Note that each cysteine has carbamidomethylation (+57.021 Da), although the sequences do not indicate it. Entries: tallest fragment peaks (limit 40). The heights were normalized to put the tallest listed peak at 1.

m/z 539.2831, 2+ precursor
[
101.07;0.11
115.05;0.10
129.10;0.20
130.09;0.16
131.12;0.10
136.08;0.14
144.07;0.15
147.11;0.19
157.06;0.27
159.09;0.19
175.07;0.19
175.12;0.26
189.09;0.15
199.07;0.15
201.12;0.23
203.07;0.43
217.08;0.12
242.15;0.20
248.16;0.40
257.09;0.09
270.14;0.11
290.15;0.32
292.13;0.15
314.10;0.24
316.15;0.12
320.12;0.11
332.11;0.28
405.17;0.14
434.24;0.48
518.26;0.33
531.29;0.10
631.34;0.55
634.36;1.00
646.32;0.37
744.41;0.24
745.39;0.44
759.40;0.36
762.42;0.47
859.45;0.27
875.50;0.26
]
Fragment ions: {"y1+ +K": 147.11, "y2+ +T": 248.16, "y3+ +W": 434.24, "y5+ +SI": 634.36, "y6+ +Q": 762.42, "y7+ +L": 875.50, "b2+ +SD": 203.07, "b3+ +L": 316.15, "y1-H2O+": 129.10, "y1-NH3+": 130.09, "y6-H2O+": 744.41, "y6-NH3+": 745.39, "a2+": 175.07, "int(SI)": 201.12, "int(LQ)": 242.15, "imm. Q": 101.07, "imm. W": 159.09}
Possible identities: {"SDLQSIWTK": "confident, 99%"}
Modifications: none
Calculated monoisotopic mass: 1076.5502 Da
Precursor mass error: +1.3 ppm
Explained intensity: 52%
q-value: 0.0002
Species: Drosophila melanogaster
Measured neutral mass: 1076.552 Da
Likely co-fragmented peptide: DTDLLLDDR/2 at m/z 538.27, with y1+ 175.12, b2+ 217.08, y2+ 290.15, b3+ 332.11, y3+ 405.17, y4+ 518.26, y5+ 631.34, y7+ 859.45

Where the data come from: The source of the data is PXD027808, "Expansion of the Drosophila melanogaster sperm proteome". The sample under study is from Drosophila melanogaster. The sample: strain: w1118; material: sperm from seminal vesicles; time: 7 days old; medium: cornmeal medium. The protease used was trypsin. The data come from Q Exactive.